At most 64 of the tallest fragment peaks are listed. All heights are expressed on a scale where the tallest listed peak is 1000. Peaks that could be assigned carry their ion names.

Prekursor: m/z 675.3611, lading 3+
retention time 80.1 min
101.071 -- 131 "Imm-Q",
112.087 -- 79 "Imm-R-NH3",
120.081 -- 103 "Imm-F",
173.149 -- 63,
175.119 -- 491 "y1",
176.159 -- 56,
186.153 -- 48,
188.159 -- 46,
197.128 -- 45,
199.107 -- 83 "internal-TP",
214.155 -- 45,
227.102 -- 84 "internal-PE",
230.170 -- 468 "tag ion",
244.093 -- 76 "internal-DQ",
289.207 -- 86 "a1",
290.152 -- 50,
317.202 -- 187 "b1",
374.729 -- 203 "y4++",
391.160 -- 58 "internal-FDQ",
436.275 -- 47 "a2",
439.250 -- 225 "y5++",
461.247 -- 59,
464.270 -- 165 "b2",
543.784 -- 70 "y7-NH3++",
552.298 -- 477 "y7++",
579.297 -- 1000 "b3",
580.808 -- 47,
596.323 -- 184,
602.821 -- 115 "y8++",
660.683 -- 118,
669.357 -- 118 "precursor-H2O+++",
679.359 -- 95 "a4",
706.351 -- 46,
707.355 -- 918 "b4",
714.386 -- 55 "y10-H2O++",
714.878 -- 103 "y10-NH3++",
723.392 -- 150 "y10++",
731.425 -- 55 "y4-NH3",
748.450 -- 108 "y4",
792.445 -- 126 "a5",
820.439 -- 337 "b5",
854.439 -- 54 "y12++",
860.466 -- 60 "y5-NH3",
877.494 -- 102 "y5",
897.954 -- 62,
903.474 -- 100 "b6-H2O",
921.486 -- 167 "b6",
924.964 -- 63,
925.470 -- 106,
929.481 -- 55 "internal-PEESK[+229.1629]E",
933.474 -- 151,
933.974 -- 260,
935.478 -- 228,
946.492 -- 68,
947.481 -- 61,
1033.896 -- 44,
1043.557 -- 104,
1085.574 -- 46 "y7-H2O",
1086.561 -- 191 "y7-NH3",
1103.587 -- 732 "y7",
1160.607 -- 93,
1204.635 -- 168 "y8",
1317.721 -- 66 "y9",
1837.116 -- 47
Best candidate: [+229.1629]-SFDQLTPEESK[+229.1629]ER
Match probability: 0.99
Chemical formula: C82[13C]8H144N20[15N]2O30; Calculated mass: 2023.0628 Da; Error: -0.6 ppm; Source protein: Calumenin (Calu, O35887); Position in protein: 60-72; Observed mass: 2023.061 Da; Residues the ladder does not order: P7-E8, S10-E12

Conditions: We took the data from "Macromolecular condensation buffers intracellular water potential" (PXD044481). The sample was obtained from Mus musculus. The peptides result from digestion with trypsin. Run on Q Exactive, fragmented with HCD.